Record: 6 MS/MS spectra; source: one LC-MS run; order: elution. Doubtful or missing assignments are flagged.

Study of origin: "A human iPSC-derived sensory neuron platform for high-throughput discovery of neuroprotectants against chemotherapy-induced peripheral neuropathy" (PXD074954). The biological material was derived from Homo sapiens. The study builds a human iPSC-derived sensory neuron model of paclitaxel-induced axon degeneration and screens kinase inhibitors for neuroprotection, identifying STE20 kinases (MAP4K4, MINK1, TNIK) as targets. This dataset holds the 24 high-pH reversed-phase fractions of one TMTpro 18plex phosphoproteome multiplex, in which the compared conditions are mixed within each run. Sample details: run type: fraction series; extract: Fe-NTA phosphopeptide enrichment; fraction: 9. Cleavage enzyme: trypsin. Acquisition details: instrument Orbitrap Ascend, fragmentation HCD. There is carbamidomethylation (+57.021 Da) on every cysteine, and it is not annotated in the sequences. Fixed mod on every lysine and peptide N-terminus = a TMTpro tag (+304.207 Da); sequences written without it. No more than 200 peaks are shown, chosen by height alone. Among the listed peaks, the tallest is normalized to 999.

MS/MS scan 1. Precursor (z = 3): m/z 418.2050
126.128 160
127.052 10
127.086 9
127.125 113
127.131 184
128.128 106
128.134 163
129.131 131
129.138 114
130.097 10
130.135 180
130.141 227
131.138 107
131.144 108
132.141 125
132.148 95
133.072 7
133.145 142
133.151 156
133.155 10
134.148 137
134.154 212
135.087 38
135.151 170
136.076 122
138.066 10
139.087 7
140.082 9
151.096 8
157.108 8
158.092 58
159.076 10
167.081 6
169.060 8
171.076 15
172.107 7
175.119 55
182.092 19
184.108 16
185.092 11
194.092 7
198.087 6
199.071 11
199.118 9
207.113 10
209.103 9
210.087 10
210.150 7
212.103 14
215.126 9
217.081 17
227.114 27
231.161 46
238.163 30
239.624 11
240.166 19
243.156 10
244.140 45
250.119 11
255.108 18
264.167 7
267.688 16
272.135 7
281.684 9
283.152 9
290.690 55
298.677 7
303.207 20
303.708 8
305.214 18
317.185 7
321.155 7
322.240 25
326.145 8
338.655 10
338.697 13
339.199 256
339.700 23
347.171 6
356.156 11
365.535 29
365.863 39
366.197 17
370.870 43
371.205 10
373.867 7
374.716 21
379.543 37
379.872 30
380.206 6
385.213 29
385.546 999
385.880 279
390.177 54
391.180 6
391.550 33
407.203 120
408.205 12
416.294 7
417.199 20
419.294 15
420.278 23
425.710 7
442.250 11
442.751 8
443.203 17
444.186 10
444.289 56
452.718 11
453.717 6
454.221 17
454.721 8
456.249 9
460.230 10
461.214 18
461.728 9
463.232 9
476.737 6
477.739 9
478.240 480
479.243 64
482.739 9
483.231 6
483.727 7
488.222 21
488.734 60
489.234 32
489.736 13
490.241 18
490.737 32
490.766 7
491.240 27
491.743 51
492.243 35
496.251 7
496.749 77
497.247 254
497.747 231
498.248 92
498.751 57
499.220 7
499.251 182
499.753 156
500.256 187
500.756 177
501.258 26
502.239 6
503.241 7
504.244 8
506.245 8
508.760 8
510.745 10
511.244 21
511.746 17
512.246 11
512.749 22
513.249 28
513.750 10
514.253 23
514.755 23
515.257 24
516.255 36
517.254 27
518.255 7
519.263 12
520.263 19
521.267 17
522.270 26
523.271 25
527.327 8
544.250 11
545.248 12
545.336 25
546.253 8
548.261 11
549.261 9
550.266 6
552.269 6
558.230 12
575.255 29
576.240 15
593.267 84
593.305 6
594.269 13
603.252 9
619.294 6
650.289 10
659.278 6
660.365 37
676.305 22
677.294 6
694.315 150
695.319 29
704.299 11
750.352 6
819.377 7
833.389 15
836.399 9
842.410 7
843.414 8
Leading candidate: RTDAYS(ph)R
Estimated confidence: 99%
Next best: none
Formula: C43[13C]7H83N14[15N]2O19P
Theoretical neutral mass: 1251.5934 Da
Share of listed intensity explained: 61%
Cleavages seen: 6 of 6
From protein: Tuberin (TSC2, P49815)
Location: 1329-1335
Annotated peaks: 175.119 = y1, 231.161 = b1++, 281.684 = b2++, 339.199 = b3++, 374.716 = b4++, 456.249 = b5++, 157.108 = y1-H2O, 158.092 = y1-NH3, 244.140 = y2-H3PO4, 407.203 = y3-H3PO4, 478.240 = y4-H3PO4, 239.624 = y4-H3PO4++, 593.267 = y5-H3PO4, 694.315 = y6-H3PO4, 545.336 = b2-NH3, 660.365 = b3-NH3, 490.766 = b6-H3PO4++, 385.546 = prec-H3PO4+++, 199.071 = internal TD-H2O, 217.081 = internal TD, 136.076 = immonium Y, 305.214 = tag ion, 126.128 = tag reporter, 127.125 = tag reporter, 127.131 = tag reporter, 128.128 = tag reporter, 128.134 = tag reporter, 129.131 = tag reporter, 129.138 = tag reporter, 130.135 = tag reporter, 130.141 = tag reporter, 131.138 = tag reporter, 131.144 = tag reporter, 132.141 = tag reporter, 132.148 = tag reporter, 133.145 = tag reporter, 133.151 = tag reporter, 133.155 = tag reporter, 134.148 = tag reporter, 134.154 = tag reporter, 135.151 = tag reporter, 339.700 = b3++ 13C, 385.880 = prec-H3PO4+++ 13C, 408.205 = y3-H3PO4 13C, 479.243 = y4-H3PO4 13C, 594.269 = y5-H3PO4 13C, 695.319 = y6-H3PO4 13C

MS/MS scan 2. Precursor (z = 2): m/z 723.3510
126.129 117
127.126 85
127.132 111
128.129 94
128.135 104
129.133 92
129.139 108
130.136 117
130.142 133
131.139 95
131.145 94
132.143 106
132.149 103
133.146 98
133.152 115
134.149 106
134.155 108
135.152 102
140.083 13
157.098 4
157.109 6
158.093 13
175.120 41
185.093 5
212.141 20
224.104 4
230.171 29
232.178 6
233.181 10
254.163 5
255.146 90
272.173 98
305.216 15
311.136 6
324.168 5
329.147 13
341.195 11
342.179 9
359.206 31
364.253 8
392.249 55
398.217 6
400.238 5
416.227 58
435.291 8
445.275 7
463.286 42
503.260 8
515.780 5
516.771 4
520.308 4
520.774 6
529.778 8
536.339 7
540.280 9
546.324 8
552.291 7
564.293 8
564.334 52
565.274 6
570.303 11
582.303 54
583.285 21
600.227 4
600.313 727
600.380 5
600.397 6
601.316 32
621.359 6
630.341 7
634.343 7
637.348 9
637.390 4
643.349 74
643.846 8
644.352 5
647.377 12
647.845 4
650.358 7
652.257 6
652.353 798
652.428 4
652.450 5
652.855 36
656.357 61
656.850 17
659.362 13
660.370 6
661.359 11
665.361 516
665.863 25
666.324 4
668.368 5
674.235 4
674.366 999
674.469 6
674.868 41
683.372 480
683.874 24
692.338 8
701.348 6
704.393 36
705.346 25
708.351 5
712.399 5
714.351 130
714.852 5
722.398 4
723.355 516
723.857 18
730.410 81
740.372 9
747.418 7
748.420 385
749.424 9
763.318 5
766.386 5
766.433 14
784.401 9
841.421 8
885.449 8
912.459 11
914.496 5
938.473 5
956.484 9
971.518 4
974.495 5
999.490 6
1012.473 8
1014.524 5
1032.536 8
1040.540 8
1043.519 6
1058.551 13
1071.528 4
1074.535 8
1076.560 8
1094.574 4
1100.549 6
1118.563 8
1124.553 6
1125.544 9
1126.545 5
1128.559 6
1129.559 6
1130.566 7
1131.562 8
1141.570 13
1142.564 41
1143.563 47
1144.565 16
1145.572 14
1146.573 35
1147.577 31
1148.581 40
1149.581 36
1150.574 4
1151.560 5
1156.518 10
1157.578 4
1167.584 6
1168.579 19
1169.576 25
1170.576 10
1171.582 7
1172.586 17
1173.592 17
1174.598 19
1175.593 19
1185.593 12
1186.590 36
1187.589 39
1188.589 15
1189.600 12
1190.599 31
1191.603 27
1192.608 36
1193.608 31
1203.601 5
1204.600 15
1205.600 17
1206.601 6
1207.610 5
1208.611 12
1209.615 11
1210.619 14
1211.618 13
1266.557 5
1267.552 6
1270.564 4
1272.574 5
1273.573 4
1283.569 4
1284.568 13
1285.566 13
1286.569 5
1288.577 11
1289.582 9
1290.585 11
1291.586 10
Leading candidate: SATTT(ph)PSGSPR
Estimated confidence: 85%
Next best: SATT(ph)TPSGSPR - 15%
The doubt is over which residue is modified.
Formula: C50[13C]7H98N15[15N]2O24P
Theoretical neutral mass: 1444.6884 Da
Share of listed intensity explained: 61%
Cleavages seen: 9 of 10
From protein: AP2-associated protein kinase 1 (AAK1, Q2M2I8)
Location: 670-680
Annotated peaks (first sequence): 175.120 = y1, 272.173 = y2, 359.206 = y3, 416.227 = y4, 503.260 = y5, 600.313 = y6, 392.249 = b1, 463.286 = b2, 564.334 = b3, 157.109 = y1-H2O, 158.093 = y1-NH3, 254.163 = y2-H2O, 255.146 = y2-NH3, 341.195 = y3-H2O, 342.179 = y3-NH3, 398.217 = y4-H2O, 582.303 = y6-H2O, 583.285 = y6-NH3, 763.318 = y7-H2O, 784.401 = y8-H3PO4, 885.449 = y9-H3PO4, 956.484 = y10-H3PO4, 445.275 = b2-H2O, 546.324 = b3-H2O, 647.377 = b4-H2O, 748.420 = b5-H3PO4, 1012.473 = b7-H2O, 1076.560 = b9-H3PO4, 1156.518 = b9-H2O, 364.253 = a1, 435.291 = a2, 536.339 = a3, 674.366 = prec-H3PO4++, 714.351 = prec-H2O++, 723.355 = prec++, 157.098 = internal PS-CO, 185.093 = internal PS, 329.147 = internal PSGS, 305.216 = tag ion, 126.129 = tag reporter, 127.126 = tag reporter, 127.132 = tag reporter, 128.129 = tag reporter, 128.135 = tag reporter, 129.133 = tag reporter, 129.139 = tag reporter, 130.136 = tag reporter, 130.142 = tag reporter, 131.139 = tag reporter, 131.145 = tag reporter, 132.143 = tag reporter, 132.149 = tag reporter, 133.146 = tag reporter, 133.152 = tag reporter, 134.149 = tag reporter, 134.155 = tag reporter, 135.152 = tag reporter, 601.316 = y6 13C, 674.868 = prec-H3PO4++ 13C, 714.852 = prec-H2O++ 13C, 723.857 = prec++ 13C, 749.424 = b5-H3PO4 13C

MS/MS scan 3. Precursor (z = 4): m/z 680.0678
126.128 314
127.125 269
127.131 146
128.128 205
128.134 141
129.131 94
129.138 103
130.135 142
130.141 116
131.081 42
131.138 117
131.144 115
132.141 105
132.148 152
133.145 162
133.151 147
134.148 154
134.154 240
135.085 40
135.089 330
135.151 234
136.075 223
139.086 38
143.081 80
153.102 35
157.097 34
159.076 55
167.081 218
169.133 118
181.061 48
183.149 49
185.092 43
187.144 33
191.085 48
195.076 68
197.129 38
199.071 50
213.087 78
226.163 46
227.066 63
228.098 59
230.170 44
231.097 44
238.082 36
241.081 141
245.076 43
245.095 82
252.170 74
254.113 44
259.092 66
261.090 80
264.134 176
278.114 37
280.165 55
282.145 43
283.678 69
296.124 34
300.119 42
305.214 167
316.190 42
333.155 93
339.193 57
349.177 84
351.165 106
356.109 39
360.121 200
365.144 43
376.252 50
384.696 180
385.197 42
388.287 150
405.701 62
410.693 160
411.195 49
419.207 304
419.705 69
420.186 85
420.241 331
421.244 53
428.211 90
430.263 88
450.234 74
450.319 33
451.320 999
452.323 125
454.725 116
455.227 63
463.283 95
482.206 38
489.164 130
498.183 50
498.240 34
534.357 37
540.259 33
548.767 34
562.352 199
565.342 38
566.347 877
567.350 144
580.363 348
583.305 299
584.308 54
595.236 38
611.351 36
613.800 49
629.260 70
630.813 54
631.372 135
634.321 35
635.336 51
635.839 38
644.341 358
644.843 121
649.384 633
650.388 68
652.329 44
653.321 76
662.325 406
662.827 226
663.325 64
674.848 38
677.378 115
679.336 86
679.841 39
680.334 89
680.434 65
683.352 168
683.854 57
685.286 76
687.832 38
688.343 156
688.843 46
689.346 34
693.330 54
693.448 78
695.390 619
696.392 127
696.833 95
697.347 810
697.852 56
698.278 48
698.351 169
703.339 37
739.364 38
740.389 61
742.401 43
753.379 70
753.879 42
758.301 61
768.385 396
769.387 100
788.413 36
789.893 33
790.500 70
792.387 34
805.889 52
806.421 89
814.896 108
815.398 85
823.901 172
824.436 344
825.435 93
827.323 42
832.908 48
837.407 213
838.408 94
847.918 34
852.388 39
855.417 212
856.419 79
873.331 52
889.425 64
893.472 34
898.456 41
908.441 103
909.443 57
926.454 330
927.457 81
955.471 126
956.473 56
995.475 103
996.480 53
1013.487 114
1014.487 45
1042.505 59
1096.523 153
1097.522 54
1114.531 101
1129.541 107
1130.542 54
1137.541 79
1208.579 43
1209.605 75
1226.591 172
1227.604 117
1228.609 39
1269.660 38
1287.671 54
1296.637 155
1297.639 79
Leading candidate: DYNASASTIS(ph)PPSSMEEDK
Estimated confidence: 98%
Next best: none
Formula: C99[13C]14H180N23[15N]4O45PS
Theoretical neutral mass: 2716.2436 Da
Share of listed intensity explained: 62%
Cleavages seen: 17 of 18
From protein: Microtubule-associated protein 1B (MAP1B, P46821)
Location: 1199-1217
Annotated peaks: 451.320 = y1, 226.163 = y1++, 566.347 = y2, 283.678 = y2++, 695.390 = y3, 824.436 = y4, 955.471 = y5, 1042.505 = y6, 1129.541 = y7, 1226.591 = y8, 613.800 = y8++, 662.325 = y9++, 420.241 = b1, 583.305 = b2, 697.347 = b3, 768.385 = b4, 855.417 = b5, 926.454 = b6, 1013.487 = b7, 1114.531 = b8, 677.378 = y3-H2O, 339.193 = y3-H2O++, 806.421 = y4-H2O, 1208.579 = y8-H2O, 653.321 = y9-H2O++, 696.833 = y10-H3PO4++, 753.379 = y11-H3PO4++, 837.407 = b5-H2O, 908.441 = b6-H2O, 995.475 = b7-H2O, 1096.523 = b8-H2O, 1209.605 = b9-H2O, 1296.637 = b10-H3PO4, 740.389 = a4, 898.456 = a6, 131.081 = internal AS-CO, 157.097 = internal PS-CO, 159.076 = internal AS, 167.081 = internal PS-H2O, 185.092 = internal PS, 227.066 = internal ED-H2O, 231.097 = internal EE-CO, 241.081 = internal EE-H2O, 245.076 = internal ED, 259.092 = internal EE, 261.090 = internal ME, 264.134 = internal PPS-H2O, 278.114 = internal YN, 282.145 = internal PPS, 629.260 = internal PPSSME, 136.075 = immonium Y, 305.214 = tag ion, 126.128 = tag reporter, 127.125 = tag reporter, 127.131 = tag reporter, 128.128 = tag reporter, 128.134 = tag reporter, 129.131 = tag reporter, 129.138 = tag reporter, 130.135 = tag reporter, 130.141 = tag reporter, 131.138 = tag reporter, 131.144 = tag reporter, 132.141 = tag reporter, 132.148 = tag reporter, 133.145 = tag reporter, 133.151 = tag reporter, 134.148 = tag reporter, 134.154 = tag reporter, 135.151 = tag reporter, 421.244 = b1 13C, 452.323 = y1 13C, 567.350 = y2 13C, 584.308 = b2 13C, 662.827 = y9++ 13C, 663.325 = y9++ 13C2, 696.392 = y3 13C, 698.351 = b3 13C, 753.879 = y11-H3PO4++ 13C, 769.387 = b4 13C, 825.435 = y4 13C, 838.408 = b5-H2O 13C, 856.419 = b5 13C, 909.443 = b6-H2O 13C, 927.457 = b6 13C, 956.473 = y5 13C, 996.480 = b7-H2O 13C, 1014.487 = b7 13C, 1097.522 = b8-H2O 13C, 1130.542 = y7 13C, 1227.604 = y8 13C, 1228.609 = y8 13C2, 1297.639 = b10-H3PO4 13C

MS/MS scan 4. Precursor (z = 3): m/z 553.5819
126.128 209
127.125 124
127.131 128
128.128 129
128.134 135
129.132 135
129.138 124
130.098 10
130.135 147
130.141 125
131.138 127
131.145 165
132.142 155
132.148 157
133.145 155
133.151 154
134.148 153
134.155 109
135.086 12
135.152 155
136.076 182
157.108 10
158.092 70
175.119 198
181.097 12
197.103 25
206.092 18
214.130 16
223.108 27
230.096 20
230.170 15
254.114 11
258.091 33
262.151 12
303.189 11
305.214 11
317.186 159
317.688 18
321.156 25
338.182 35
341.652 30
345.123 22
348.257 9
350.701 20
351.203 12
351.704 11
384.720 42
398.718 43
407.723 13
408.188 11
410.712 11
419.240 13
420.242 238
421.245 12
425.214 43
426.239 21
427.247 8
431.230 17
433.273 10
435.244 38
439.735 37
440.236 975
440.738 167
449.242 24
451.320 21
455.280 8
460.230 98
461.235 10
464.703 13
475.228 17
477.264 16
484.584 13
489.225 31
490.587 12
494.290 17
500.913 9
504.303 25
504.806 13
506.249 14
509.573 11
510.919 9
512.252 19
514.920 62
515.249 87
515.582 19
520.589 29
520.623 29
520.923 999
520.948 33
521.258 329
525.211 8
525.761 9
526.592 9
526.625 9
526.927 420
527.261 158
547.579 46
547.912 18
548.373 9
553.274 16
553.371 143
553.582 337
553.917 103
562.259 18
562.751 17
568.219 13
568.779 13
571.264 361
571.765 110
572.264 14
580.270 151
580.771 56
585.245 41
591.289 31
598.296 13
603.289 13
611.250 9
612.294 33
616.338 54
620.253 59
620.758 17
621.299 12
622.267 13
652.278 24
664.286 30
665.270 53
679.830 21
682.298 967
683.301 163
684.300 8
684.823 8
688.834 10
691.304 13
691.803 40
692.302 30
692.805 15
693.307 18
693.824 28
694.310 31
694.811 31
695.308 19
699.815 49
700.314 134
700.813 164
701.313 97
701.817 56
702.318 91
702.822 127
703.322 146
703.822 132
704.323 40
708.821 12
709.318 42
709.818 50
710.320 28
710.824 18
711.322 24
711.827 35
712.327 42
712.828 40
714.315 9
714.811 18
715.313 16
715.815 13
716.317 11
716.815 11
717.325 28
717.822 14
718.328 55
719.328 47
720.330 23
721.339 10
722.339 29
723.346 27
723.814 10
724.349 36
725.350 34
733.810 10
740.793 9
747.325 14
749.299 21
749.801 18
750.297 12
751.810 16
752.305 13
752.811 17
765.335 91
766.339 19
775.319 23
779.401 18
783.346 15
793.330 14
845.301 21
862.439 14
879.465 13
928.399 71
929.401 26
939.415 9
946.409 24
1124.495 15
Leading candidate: DGRYT(ph)PCSYR
Estimated confidence: 99%
Next best: none
Formula: C61[13C]7H105N18[15N]2O24PS
Theoretical neutral mass: 1657.7244 Da
Share of listed intensity explained: 68%
Cleavages seen: 9 of 9
From protein: Frizzled-3 (FZD3, Q9NPG1)
Location: 594-603
Annotated peaks: 175.119 = y1, 338.182 = y2, 425.214 = y3, 585.245 = y4, 682.298 = y5, 341.652 = y5++, 620.253 = y9++, 420.242 = b1, 477.264 = b2, 317.186 = b3++, 398.718 = b4++, 489.225 = b5++, 157.108 = y1-H2O, 158.092 = y1-NH3, 321.156 = y2-NH3, 408.188 = y3-NH3, 568.219 = y4-NH3, 664.286 = y5-H2O, 665.270 = y5-NH3, 765.335 = y6-H3PO4, 845.301 = y6-H2O, 928.399 = y7-H3PO4, 464.703 = y7-H3PO4++, 571.264 = y9-H3PO4++, 611.250 = y9-H2O++, 616.338 = b3-NH3, 779.401 = b4-NH3, 879.465 = b5-H3PO4, 440.236 = b5-H3PO4++, 568.779 = b7-H3PO4++, 612.294 = b8-H3PO4++, 652.278 = b8-H2O++, 693.824 = b9-H3PO4++, 733.810 = b9-H2O++, 520.923 = prec-H3PO4+++, 547.579 = prec-H2O+++, 553.582 = prec+++, 214.130 = internal GR, 230.096 = internal PC-CO, 258.091 = internal PC, 345.123 = internal PCS, 136.076 = immonium Y, 305.214 = tag ion, 126.128 = tag reporter, 127.125 = tag reporter, 127.131 = tag reporter, 128.128 = tag reporter, 128.134 = tag reporter, 129.132 = tag reporter, 129.138 = tag reporter, 130.135 = tag reporter, 130.141 = tag reporter, 131.138 = tag reporter, 131.145 = tag reporter, 132.142 = tag reporter, 132.148 = tag reporter, 133.145 = tag reporter, 133.151 = tag reporter, 134.148 = tag reporter, 134.155 = tag reporter, 135.152 = tag reporter, 317.688 = b3++ 13C, 421.245 = b1 13C, 440.738 = b5-H3PO4++ 13C, 521.258 = prec-H3PO4+++ 13C, 547.912 = prec-H2O+++ 13C, 553.917 = prec+++ 13C, 571.765 = y9-H3PO4++ 13C, 572.264 = y9-H3PO4++ 13C2, 620.758 = y9++ 13C, 683.301 = y5 13C, 684.300 = y5 13C2, 766.339 = y6-H3PO4 13C, 929.401 = y7-H3PO4 13C

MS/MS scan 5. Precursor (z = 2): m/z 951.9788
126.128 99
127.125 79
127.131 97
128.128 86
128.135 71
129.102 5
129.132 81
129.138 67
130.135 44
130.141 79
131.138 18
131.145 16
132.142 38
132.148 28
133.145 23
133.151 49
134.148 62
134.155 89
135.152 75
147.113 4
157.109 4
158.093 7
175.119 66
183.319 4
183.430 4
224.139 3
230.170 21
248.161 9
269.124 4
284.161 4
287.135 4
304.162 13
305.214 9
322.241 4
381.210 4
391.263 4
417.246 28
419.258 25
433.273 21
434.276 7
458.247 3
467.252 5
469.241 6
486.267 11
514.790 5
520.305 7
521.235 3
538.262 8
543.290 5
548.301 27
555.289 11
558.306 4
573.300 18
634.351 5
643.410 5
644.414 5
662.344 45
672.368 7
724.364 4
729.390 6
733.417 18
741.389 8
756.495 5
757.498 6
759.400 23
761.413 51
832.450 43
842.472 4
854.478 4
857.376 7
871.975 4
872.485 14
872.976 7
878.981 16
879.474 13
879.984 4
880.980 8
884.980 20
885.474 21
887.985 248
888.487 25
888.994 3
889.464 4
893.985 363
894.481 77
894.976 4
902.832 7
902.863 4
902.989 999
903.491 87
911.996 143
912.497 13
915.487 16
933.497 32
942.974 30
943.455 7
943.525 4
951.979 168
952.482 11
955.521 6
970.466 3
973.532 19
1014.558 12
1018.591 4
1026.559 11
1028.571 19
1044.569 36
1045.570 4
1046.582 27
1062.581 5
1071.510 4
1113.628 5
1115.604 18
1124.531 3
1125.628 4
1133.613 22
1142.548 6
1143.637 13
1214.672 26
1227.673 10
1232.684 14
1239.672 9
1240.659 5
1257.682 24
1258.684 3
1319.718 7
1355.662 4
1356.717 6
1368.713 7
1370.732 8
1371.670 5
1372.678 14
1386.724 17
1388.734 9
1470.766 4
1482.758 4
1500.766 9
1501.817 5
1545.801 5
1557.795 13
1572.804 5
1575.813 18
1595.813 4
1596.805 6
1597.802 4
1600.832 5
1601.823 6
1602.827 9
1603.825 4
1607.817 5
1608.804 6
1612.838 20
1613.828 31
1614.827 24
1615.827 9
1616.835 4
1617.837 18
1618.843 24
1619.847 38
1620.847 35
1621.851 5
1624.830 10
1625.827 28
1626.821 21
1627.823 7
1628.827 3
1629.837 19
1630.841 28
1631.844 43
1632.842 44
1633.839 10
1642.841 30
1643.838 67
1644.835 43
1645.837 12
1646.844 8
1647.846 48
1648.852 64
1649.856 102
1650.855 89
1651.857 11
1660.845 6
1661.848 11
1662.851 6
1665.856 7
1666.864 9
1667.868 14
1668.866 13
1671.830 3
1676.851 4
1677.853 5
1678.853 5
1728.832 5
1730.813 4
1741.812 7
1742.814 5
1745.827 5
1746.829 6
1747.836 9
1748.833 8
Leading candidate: NENVATLSVSS(ph)LER
Estimated confidence: 85%
Next best: NENVATLSVS(ph)SLER - 15%
The doubt is over which residue is modified.
Formula: C70[13C]7H133N20[15N]2O31P
Theoretical neutral mass: 1901.9420 Da
Share of listed intensity explained: 57%
Cleavages seen: 13 of 13
From protein: Adhesion G protein-coupled receptor B1 (ADGRB1, O14514)
Location: 1459-1472
Annotated peaks (first sequence): 175.119 = y1, 304.162 = y2, 417.246 = y3, 857.376 = y7, 970.466 = y8, 1071.510 = y9, 1142.548 = y10, 1355.662 = y12, 419.258 = b1, 548.301 = b2, 662.344 = b3, 761.413 = b4, 832.450 = b5, 933.497 = b6, 1046.582 = b7, 1133.613 = b8, 1232.684 = b9, 1319.718 = b10, 1728.832 = b13, 157.109 = y1-H2O, 158.093 = y1-NH3, 287.135 = y2-NH3, 486.267 = y4-H3PO4, 573.300 = y5-H3PO4, 672.368 = y6-H3PO4, 759.400 = y7-H3PO4, 872.485 = y8-H3PO4, 973.532 = y9-H3PO4, 1044.569 = y10-H3PO4, 1124.531 = y10-H2O, 1143.637 = y11-H3PO4, 1257.682 = y12-H3PO4, 1386.724 = y13-H3PO4, 915.487 = b6-H2O, 1028.571 = b7-H2O, 1115.604 = b8-H2O, 1214.672 = b9-H2O, 1388.734 = b11-H3PO4, 1501.817 = b12-H3PO4, 391.263 = a1, 520.305 = a2, 634.351 = a3, 733.417 = a4, 1018.591 = a7, 902.989 = prec-H3PO4++, 942.974 = prec-H2O++, 951.979 = prec++, 305.214 = tag ion, 126.128 = tag reporter, 127.125 = tag reporter, 127.131 = tag reporter, 128.128 = tag reporter, 128.135 = tag reporter, 129.132 = tag reporter, 129.138 = tag reporter, 130.135 = tag reporter, 130.141 = tag reporter, 131.138 = tag reporter, 131.145 = tag reporter, 132.142 = tag reporter, 132.148 = tag reporter, 133.145 = tag reporter, 133.151 = tag reporter, 134.148 = tag reporter, 134.155 = tag reporter, 135.152 = tag reporter, 903.491 = prec-H3PO4++ 13C, 952.482 = prec++ 13C, 1045.570 = y10-H3PO4 13C, 1258.684 = y12-H3PO4 13C

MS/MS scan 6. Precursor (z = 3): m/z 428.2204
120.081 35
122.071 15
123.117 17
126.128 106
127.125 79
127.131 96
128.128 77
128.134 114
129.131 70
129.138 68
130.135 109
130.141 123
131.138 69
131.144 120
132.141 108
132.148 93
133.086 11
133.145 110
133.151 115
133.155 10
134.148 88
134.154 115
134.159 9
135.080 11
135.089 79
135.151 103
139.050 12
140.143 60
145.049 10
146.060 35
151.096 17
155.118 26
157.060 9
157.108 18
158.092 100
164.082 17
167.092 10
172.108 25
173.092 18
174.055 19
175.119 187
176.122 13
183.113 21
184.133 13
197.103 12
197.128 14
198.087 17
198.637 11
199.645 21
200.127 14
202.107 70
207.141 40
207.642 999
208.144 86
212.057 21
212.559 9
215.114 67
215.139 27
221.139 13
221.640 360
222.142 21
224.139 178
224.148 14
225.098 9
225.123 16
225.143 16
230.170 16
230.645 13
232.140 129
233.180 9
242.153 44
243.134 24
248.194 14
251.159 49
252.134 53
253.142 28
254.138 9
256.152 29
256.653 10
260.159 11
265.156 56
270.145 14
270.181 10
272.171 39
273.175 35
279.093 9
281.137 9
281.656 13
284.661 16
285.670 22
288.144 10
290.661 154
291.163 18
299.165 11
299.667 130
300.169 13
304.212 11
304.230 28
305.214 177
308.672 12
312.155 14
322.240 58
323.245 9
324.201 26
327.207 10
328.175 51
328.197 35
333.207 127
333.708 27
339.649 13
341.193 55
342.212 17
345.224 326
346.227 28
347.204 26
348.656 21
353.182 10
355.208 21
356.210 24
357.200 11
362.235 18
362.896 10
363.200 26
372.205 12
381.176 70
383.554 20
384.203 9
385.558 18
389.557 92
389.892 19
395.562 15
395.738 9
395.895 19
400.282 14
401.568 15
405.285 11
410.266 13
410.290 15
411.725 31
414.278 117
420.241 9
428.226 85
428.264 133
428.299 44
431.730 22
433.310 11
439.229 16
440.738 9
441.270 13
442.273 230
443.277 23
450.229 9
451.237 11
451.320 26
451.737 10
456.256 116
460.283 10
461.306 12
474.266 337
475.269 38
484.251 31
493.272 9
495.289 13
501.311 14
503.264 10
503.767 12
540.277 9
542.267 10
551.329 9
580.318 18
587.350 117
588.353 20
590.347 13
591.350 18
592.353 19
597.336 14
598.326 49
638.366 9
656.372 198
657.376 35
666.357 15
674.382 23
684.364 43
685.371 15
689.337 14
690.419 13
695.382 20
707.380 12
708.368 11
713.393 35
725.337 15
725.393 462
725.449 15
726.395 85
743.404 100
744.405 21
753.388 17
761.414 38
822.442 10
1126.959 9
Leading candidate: HSS(ph)LELGR
Estimated confidence: 80%
Next best: HS(ph)SLELGR - 15%
The doubt is over which residue is modified.
From protein: Protein Shroom3 (SHROOM3, Q8TF72)
Location: 675-682
Annotated peaks (first sequence): 175.119 = y1, 232.140 = y2, 345.224 = y3, 474.266 = y4, 587.350 = y5, 442.273 = b1, 221.640 = b1++, 265.156 = b2++, 348.656 = b3++, 157.108 = y1-H2O, 158.092 = y1-NH3, 215.114 = y2-NH3, 328.197 = y3-NH3, 456.256 = y4-H2O, 656.372 = y6-H3PO4, 743.404 = y7-H3PO4, 372.205 = y7-H3PO4++, 256.152 = b2-H2O++, 598.326 = b3-H3PO4, 299.667 = b3-H3PO4++, 339.649 = b3-H2O++, 356.210 = b4-H3PO4++, 414.278 = a1, 501.311 = a2, 395.562 = prec-H3PO4+++, 215.139 = internal LE-CO, 225.123 = internal LE-H2O, 243.134 = internal LE, 305.214 = tag ion, 126.128 = tag reporter, 127.125 = tag reporter, 127.131 = tag reporter, 128.128 = tag reporter, 128.134 = tag reporter, 129.131 = tag reporter, 129.138 = tag reporter, 130.135 = tag reporter, 130.141 = tag reporter, 131.138 = tag reporter, 131.144 = tag reporter, 132.141 = tag reporter, 132.148 = tag reporter, 133.145 = tag reporter, 133.151 = tag reporter, 133.155 = tag reporter, 134.148 = tag reporter, 134.154 = tag reporter, 134.159 = tag reporter, 135.151 = tag reporter, 176.122 = y1 13C, 222.142 = b1++ 13C, 256.653 = b2-H2O++ 13C, 300.169 = b3-H3PO4++ 13C, 346.227 = y3 13C, 395.895 = prec-H3PO4+++ 13C, 443.277 = b1 13C, 475.269 = y4 13C, 588.353 = y5 13C, 657.376 = y6-H3PO4 13C, 744.405 = y7-H3PO4 13C